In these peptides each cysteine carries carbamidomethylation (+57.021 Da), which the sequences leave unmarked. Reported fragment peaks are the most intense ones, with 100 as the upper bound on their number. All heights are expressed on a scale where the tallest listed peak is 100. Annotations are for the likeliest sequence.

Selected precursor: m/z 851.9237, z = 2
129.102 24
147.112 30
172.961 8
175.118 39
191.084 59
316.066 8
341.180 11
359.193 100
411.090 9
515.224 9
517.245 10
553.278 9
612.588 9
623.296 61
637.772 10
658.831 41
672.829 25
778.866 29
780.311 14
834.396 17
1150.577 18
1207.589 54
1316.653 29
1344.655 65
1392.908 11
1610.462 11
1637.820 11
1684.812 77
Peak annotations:
m/z 147.112: y1 +K
m/z 359.193: y3 +PD
m/z 553.278: y5 +GH
m/z 1150.577: b10
m/z 1207.589: b11 +G
m/z 1344.655: b12 +H
m/z 672.829: b12^2
m/z 778.866: b14^2 +PD
m/z 129.102: y1-H2O
m/z 341.180: y3-H2O
m/z 1316.653: a12
Best hit: RLFTSESVTEGHPDK
Confidence: 90%
Mods: none
Chemical formula: C73H115N21O26
Calculated monoisotopic mass: 1701.8322 Da
Mass error: +0.4 ppm
Matched intensity: 49%
From protein: S-adenosylmethionine synthase (metK, A0ABY3ZBU8)
Organism: Streptomyces rimosus
Order not fixed by the main ion series: R1-E10, P13-D14

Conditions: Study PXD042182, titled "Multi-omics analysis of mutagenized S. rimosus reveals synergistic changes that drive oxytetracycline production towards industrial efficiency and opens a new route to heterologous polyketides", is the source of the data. Organism(s): Streptomyces rimosus subsp. rimosus. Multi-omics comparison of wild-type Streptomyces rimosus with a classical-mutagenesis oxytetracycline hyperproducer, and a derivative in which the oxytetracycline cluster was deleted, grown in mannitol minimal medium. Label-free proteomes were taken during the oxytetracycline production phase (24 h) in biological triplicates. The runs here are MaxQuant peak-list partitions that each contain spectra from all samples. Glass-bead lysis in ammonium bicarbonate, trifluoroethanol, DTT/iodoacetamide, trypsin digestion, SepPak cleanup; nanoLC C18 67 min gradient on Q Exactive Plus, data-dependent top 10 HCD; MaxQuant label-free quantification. Conditions of this sample: material: cells. Peptides were produced with trypsin as the protease. These are deconvoluted peaks, so an ion of higher charge, the precursor included, can appear at its 1+ m/z.